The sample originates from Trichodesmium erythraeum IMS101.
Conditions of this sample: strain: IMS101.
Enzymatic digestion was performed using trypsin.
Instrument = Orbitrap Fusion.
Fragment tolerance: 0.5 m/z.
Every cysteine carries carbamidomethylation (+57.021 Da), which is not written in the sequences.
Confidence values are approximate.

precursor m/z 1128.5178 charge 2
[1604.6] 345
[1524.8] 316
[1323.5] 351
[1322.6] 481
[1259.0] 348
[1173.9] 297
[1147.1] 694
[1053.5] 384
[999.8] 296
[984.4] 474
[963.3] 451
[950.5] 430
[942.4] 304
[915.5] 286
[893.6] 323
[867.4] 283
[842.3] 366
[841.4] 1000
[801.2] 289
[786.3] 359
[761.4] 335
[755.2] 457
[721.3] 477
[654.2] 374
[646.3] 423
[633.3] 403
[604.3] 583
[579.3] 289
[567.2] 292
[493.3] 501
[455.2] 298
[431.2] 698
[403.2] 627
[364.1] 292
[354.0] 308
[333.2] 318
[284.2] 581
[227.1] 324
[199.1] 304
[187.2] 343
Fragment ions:
* 333.2 = y2 +WK
* 493.3 = y3 +C
* 841.4 = y6 +GYQ
* 1053.5 = y8 +IV
* 1322.6 = y11 +PGD
* 1524.8 = y13 +DS
* 187.2 = a2
* 284.2 = a3
* 842.3 = y6 13C
* 1323.5 = y11 13C
Interpretation: TIPEGFSDSPGDIVGYQCWK, 90%
Modified residues: only the fixed ones
Calculated mass: 2255.0205 Da
Share of listed intensity explained: 28%
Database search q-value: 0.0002
From protein: RuBisCO accumulation factor 1 (raf1, Q10XM9)
Observed mass: 2255.021 Da
Order not shown by the fragments: T1-S7, D8-S9, P10-D12, I13-V14, G15-Q17, W19-K20